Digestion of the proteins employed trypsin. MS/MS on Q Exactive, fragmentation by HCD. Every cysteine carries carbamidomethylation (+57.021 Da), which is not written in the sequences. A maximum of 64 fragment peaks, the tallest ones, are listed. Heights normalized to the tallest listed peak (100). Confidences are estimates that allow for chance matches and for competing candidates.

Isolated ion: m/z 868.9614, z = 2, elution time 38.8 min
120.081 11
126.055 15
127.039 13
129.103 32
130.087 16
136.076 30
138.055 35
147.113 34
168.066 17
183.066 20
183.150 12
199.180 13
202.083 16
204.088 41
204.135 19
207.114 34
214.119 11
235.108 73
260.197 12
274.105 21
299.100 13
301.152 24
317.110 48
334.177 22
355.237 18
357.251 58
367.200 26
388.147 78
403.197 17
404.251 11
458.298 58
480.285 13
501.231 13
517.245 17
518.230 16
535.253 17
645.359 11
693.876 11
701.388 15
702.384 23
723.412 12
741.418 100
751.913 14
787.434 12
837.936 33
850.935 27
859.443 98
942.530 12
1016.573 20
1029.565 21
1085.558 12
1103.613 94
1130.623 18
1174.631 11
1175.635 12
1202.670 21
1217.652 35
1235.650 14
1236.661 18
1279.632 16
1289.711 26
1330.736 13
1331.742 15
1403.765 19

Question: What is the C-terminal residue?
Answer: Lysine, K.

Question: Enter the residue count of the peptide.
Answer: It contains 16 residues.

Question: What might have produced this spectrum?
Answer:
* YAVNSVSFKPADTPLK (high)

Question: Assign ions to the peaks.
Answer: 120.08 immonium F, 129.10 y1-H2O, 130.09 y1-NH3, 136.08 immonium Y, 147.11 y1, 202.08 int NS, 207.11 a2, 214.12 int VN, 235.11 b2, 260.20 y2, 301.15 int VNS, 334.18 b3, 357.25 y3, 458.30 y4, 517.25 b5-H2O, 518.23 b5-NH3, 535.25 b5, 645.36 y12++, 693.88 y13-NH3++, 702.38 y13++, 723.41 y7-H2O, 741.42 y7, 751.91 y14++, 787.43 y15++, 1016.57 y9, 1103.61 y10, 1202.67 y11, 1279.63 b12, 1289.71 y12, 1403.77 y13

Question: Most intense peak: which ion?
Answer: The ion observed at m/z 741.418 is y7. It represents the last 7 residues (PADTPLK), charge 1+.

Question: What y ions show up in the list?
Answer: y1, y2, y3, y4, y7, y9, y10, y11, y12, y13, y14 and y15.

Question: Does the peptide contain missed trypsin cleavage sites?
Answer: None present.